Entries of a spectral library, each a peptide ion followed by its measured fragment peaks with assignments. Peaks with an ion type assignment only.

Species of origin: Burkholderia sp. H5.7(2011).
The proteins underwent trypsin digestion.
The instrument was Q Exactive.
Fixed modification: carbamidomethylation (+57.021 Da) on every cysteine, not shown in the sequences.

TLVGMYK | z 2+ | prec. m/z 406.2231
72.08(0.235) [imm. V] 74.06(0.149) [a1] 84.08(0.108) [imm. K-NH3] 86.10(0.401) [imm. L/I] 104.05(0.104) [imm. M]
129.10(0.208) [y1-H2O] 130.09(0.023) [y1-NH3] 136.08(0.092) [imm. Y] 147.11(0.122) [y1] 187.14(1.000) [a2]
197.13(0.021) [b2-H2O] 215.14(0.216) [b2] 288.14(0.109) [int. VGM] 292.16(0.020) [y2-H2O] 310.18(0.186) [y2]
423.20(0.029) [y3-H2O] 441.22(0.022) [y3] 498.24(0.143) [y4] 597.31(0.317) [y5]
Est. probability: 99%

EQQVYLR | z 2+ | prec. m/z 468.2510
72.08(0.138) [imm. V] 84.04(0.440) [imm. E-H2O] 86.10(0.146) [imm. L/I] 101.07(0.272) [imm. Q] 102.06(0.224) [a1]
112.09(0.012) [imm. R-NH3] 136.08(0.128) [imm. Y] 158.09(0.039) [y1-NH3] 175.12(0.423) [y1] 200.14(0.048) [int. QV-CO]
228.13(0.016) [int. QV] 240.10(0.576) [b2-H2O] 241.08(0.080) [b2-NH3] 249.16(0.047) [int. YL-CO] 257.12(0.073) [int. QQ]
258.11(0.092) [b2] 271.18(0.064) [y2-NH3] 277.15(0.041) [int. YL] 288.20(0.381) [y2] 368.16(0.392) [b3-H2O]
386.16(0.019) [b3] 434.24(0.056) [y3-NH3] 451.27(1.000) [y3] 533.31(0.013) [y4-NH3] 550.33(0.568) [y4]
661.37(0.223) [y5-NH3] 678.39(0.737) [y5] 789.42(0.078) [y6-NH3] 806.44(0.013) [y6]
Est. probability: 99%